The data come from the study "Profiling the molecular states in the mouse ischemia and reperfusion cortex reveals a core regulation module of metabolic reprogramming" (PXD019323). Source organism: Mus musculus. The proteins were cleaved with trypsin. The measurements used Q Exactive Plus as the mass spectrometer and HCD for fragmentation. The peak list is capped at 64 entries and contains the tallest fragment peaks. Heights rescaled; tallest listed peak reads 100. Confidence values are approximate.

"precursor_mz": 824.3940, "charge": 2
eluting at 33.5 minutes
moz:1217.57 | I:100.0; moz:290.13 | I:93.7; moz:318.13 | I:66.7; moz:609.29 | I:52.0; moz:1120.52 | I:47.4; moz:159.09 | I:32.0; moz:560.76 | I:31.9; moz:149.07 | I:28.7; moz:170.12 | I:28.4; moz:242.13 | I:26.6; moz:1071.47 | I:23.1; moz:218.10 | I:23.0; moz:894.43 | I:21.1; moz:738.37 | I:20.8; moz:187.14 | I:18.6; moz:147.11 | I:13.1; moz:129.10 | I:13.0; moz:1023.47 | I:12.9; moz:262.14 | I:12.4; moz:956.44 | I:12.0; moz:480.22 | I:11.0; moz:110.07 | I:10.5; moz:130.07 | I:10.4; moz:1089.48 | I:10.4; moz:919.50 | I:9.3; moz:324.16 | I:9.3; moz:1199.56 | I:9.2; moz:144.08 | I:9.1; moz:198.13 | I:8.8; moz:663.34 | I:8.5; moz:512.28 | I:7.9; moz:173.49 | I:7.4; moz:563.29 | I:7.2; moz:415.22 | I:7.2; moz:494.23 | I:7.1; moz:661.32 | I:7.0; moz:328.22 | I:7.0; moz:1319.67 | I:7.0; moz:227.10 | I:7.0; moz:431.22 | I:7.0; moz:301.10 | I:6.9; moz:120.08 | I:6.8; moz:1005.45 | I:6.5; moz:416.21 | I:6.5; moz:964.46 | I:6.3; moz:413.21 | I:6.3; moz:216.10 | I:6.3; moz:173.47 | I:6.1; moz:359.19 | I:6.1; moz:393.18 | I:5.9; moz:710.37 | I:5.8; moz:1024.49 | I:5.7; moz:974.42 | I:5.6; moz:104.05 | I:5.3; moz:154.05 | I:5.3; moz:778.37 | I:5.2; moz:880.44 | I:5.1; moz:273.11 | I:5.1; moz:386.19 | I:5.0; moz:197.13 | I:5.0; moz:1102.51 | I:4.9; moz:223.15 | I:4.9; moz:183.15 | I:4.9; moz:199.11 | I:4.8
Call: WMIPPEAK(+86.04)ESMDK
Confidence: probable
Modified residues: hydroxyisobutyrylation on K8 | Formula: C73H114N16O23S2 | Theoretical neutral mass: 1646.7684 Da | Intensity explained: 61% | Bonds covered: 9 of 12 | From protein: Isocitrate dehydrogenase [NAD] subunit alpha, mitochondrial (Idh3a, Q9D6R2) | Protein's organism: Mus musculus | Neutral mass: 1646.773 Da
Peaks accounted for: immonium M (104.05), y(1)-18 (129.10), y(1) (147.11), immonium W (159.09), int PE-28 (199.11), int PE (227.10), y(2) (262.14), a(2) (290.13), b(2) (318.13), int PPE (324.16), y(3) (393.18), int EAK(+86.04) (415.22), b(3) (431.22), y(4) (480.22), int PEAK(+86.04) (512.28), y(9)^2+ (560.76), y(10)^2+ (609.29), int PPEAK(+86.04)E (738.37), y(7) (894.43), y(8)-18 (1005.45), y(8) (1023.47), y(9)-18 (1102.51), y(9) (1120.52), y(10)-18 (1199.56), y(10) (1217.57)